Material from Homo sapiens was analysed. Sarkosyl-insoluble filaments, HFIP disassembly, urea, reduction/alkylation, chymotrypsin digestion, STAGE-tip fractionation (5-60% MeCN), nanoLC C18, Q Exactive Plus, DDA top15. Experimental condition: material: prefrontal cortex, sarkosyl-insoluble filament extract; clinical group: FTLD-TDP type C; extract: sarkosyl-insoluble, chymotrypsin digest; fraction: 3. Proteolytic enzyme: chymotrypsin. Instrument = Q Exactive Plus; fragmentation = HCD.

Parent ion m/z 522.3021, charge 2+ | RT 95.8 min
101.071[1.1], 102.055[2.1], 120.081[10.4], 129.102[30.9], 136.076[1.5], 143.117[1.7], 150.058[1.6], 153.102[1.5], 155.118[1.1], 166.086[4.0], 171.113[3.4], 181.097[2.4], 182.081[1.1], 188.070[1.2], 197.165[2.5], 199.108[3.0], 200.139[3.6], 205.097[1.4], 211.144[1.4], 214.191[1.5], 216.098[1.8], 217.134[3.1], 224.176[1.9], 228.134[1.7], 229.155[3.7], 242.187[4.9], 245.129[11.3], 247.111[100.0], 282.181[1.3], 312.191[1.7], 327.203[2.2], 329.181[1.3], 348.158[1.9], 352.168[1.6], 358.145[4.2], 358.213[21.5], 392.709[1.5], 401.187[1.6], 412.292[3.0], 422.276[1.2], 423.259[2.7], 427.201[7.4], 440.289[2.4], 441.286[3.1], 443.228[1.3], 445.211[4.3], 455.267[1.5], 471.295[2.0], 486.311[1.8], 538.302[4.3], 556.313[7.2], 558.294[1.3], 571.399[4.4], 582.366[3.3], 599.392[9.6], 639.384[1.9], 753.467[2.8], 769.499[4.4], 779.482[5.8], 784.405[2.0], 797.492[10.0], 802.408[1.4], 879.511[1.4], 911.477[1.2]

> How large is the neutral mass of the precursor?
Taking the proton mass 1.00728 off the m/z and then multiplying by 2 gives 1042.590 Da.

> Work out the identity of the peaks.
247.111 [y2], 358.213 [LPF internal], 245.129 [PF internal], 120.081 [imm. F], 797.492 [b7], 599.392 [b5], 427.201 [y4-H2O], 556.313 [PFLPT internal], 779.482 [b7-H2O], 242.187 [b2], 769.499 [a7], 571.399 [a5], 445.211 [y4], 171.113 [PT-CO internal], 582.366 [b5-NH3], 217.134 [PF-CO internal], 199.108 [PT internal], 181.097 [PT-H2O internal], 784.405 [y7-H2O], 471.295 [LPFL internal], 224.176 [b2-H2O], 348.158 [y3], 486.311 [b4], 312.191 [LPT internal], 150.058 [y1], 455.267 [PFLP internal], 214.191 [a2], 211.144 [LP internal], 802.408 [y7], 558.294 [y5]

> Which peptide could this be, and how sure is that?
KLPFLPTPM
ID confidence: near certain, 99%
Next best: none in contention

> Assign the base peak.
At m/z 247.111: y2, corresponding to the last 2 residues (PM), charge 1+.